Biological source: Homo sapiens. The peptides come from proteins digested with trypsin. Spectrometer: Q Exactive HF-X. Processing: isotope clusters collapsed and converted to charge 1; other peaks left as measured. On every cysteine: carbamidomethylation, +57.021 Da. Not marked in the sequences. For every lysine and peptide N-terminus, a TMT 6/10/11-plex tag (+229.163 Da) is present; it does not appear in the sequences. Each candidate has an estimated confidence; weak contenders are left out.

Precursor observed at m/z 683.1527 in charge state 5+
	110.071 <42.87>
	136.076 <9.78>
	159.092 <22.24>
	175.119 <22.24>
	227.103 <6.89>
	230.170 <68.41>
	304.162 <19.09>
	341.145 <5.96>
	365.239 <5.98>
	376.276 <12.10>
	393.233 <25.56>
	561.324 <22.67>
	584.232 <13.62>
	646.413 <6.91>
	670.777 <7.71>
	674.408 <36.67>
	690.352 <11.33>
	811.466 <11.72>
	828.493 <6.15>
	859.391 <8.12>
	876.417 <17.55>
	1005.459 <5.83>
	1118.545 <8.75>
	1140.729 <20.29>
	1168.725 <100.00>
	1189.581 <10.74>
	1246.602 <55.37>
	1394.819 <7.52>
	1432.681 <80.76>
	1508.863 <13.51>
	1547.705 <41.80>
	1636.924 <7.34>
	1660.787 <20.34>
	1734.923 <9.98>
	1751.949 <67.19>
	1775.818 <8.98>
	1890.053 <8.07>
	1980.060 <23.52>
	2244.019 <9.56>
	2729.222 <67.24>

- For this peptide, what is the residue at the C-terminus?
  Arginine (R)

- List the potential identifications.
  YPALHKPENQDIDWGALEGETREER (firm, 99%)

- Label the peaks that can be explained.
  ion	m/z
H immonium	110.071
Y immonium	136.076
W immonium	159.092
y1	175.119
internal PE	227.103
tag ion	230.170
y2	304.162
internal PEN	341.145
a1	365.239
b1	393.233
b3	561.324
internal PENQD	584.232
a4	646.413
b4	674.408
y5	690.352
b5	811.466
y7-NH3	859.391
y7	876.417
y8	1005.459
y9	1118.545
a6	1140.729
b6	1168.725
y10	1189.581
y11	1246.602
b8	1394.819
y12	1432.681
b9	1508.863
y13	1547.705
b10	1636.924
y14	1660.787
b11-NH3	1734.923
b11	1751.949
y15	1775.818
b13	1980.060
y19	2244.019